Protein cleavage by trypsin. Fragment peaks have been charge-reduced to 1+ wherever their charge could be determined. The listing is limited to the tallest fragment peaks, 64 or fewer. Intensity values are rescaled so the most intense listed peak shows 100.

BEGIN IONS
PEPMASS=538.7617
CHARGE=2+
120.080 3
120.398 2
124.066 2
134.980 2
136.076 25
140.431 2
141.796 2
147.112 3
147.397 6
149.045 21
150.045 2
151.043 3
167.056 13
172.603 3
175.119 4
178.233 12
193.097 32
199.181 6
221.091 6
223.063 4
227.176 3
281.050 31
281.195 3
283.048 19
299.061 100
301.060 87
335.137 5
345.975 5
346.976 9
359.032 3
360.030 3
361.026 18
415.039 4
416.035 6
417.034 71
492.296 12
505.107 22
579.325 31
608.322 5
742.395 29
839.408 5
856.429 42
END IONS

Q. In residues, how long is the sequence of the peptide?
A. The peptide is 9 residues long.

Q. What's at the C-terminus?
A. The residue is arginine (R).

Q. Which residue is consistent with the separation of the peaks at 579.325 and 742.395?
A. Gap of 163.070 observed, consistent with residue mass 163.063 for tyrosine (Y).

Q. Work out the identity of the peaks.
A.
175.119,y1 +R
492.296,y4 +GIF
579.325,y5 +S
742.395,y6 +Y
856.429,y7 +N
221.091,b2 +GY
335.137,b3 +N
839.408,y7-17
193.097,a2
120.080,Imm-F
136.076,Imm-Y

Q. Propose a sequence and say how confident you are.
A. GYNYSGIFR
Confidence: high, 99%

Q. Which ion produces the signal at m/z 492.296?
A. The signal at m/z 492.296 is annotated y4: the last 4 residues (GIFR), charge 1+.

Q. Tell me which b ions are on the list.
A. b2 and b3.